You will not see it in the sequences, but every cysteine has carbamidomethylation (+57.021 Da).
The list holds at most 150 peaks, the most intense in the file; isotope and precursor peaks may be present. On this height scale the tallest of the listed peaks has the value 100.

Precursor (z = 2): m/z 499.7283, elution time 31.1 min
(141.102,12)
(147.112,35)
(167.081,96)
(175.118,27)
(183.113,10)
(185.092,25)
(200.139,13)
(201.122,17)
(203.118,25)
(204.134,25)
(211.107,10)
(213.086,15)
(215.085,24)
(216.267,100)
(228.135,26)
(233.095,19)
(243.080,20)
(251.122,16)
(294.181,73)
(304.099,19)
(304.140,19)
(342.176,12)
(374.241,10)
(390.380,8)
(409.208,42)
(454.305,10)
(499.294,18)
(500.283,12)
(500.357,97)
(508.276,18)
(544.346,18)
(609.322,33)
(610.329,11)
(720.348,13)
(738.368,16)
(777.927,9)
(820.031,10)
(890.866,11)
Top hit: EMETVDFK 99%
Chemical formula: C43H67N9O16S; Precursor error: -0.6 ppm; Matched intensity: 29%; Backbone bonds with an ion: 6 of 7; From protein: Serpin B5 (SERPINB5, A0A3Q1NF64); Taxon: Bos taurus; Neutral mass: 997.442 Da
Identified fragments: y1 (147.11); y2 (294.18); y3 (409.21); y4 (508.28); y5 (609.32); y6 (738.37); y6-H2O (720.35); b2-H2O (243.08); a2 (233.10); y5 isotope (610.33)

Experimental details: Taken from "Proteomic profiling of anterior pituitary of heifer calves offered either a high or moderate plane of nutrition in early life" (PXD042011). Organism(s): Bos taurus. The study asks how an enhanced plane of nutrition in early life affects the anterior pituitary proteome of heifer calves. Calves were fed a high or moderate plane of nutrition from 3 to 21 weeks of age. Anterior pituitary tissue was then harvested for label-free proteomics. Conditions of this sample: material: anterior pituitary; time: 21 weeks of age. Protein cleavage by trypsin. Measured on Q Exactive HF (HCD).